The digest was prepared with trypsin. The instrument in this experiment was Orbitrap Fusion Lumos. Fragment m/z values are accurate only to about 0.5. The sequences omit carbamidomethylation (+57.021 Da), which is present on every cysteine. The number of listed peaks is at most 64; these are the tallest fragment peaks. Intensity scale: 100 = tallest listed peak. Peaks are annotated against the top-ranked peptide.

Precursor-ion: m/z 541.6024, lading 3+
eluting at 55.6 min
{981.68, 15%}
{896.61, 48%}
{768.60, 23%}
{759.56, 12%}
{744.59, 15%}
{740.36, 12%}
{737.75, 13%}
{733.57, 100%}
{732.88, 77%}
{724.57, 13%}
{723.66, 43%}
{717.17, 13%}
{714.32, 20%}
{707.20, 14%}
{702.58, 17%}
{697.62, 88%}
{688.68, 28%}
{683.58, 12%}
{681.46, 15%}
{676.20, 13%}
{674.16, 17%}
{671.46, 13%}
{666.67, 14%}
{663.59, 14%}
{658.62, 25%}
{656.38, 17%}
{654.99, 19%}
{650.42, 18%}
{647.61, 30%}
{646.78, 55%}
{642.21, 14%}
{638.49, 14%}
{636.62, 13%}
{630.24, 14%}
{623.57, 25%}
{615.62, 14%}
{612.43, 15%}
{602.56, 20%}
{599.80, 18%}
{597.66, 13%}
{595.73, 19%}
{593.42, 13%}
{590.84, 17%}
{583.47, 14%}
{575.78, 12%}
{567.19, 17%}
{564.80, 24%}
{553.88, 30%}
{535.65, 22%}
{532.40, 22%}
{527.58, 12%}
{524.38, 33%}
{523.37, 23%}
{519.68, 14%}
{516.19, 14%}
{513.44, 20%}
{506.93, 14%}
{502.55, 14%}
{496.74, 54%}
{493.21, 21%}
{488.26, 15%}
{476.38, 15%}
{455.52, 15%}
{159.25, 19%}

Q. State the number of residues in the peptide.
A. 14 residues.

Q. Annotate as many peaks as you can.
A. 488.26 -> y4; 496.74 -> y8^2; 553.88 -> y9^2 +D; 646.78 -> y10^2 +W; 697.62 -> y11^2 +T; 732.88 -> y12^2 +A; 768.60 -> y13^2 +A; 535.65 -> precursor-H2O^3

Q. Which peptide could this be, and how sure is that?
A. SAATWDERFAALER
Estimated confidence: 99%

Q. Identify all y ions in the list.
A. y4, y8, y9, y10, y11, y12 and y13.